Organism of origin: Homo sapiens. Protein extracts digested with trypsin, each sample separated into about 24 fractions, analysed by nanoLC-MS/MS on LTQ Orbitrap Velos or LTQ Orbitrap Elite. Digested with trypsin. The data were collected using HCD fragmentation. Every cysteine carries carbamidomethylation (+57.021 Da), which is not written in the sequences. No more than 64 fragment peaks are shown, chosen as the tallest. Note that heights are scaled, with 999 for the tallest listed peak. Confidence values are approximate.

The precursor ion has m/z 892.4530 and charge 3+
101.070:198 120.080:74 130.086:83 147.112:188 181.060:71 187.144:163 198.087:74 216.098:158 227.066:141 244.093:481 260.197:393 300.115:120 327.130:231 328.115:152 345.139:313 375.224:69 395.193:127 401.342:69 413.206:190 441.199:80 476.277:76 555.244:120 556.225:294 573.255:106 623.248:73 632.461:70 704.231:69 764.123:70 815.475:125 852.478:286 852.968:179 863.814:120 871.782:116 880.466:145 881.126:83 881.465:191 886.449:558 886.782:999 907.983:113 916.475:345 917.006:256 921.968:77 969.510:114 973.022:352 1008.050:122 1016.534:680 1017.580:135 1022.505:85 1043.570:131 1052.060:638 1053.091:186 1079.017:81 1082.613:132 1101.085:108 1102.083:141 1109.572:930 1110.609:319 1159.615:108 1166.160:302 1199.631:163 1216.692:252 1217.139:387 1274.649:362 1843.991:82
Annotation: p-NH3(3+) (886.782), y19(2+) (1109.572), y17(2+) (1016.534), y18(2+) (1052.060), p-H2O(3+) (886.449), b2 (244.093), y2 (260.197), y16(2+) (973.022), y15(2+) (916.475), b3 (345.139), b5-NH3 (556.225), b3-H2O (327.130), a1 (101.070), y1 (147.112), a2 (216.098), b3-NH3 (328.115), b2-NH3 (227.066), b5-H2O (555.244), y15-NH3(2+) (907.983), b5 (573.255), y1-NH3 (130.086), b4-NH3 (441.199), b16-H2O(2+) (921.968), y4 (476.277), F immonium (120.080), y3 (375.224)
Putative peptide: QDTLDASLQSFQQERLPEITDLK [confident, 99%]
Modified residues: none | Monoisotopic mass: 2674.3450 Da | Error: -2.9 ppm | Matched intensity: 57% | Bond coverage: 11 of 22 | Taxon: Homo sapiens | Residues whose order the peaks leave open: Q1-D2, Q9-I19